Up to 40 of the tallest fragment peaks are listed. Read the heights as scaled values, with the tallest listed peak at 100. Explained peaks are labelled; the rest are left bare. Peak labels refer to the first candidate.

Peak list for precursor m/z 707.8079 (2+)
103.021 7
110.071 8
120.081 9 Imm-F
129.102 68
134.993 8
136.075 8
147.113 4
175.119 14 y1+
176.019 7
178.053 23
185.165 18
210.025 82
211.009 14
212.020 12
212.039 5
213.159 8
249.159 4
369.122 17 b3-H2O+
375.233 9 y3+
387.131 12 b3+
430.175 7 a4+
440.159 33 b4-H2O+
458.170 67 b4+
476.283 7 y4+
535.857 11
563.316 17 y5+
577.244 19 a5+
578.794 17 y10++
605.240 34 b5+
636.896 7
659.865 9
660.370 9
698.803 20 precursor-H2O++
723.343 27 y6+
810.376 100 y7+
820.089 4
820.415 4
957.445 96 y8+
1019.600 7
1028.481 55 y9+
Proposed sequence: C[Pyro-carbamidomethyl]DKAFSC[Carbamidomethyl]STSLR, 0.75

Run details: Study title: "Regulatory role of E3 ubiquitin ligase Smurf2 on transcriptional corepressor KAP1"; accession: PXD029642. The specimen is from Homo sapiens. Proteolytic enzyme: trypsin. Mass spectrometer: Q Exactive. Fragmentation method: HCD.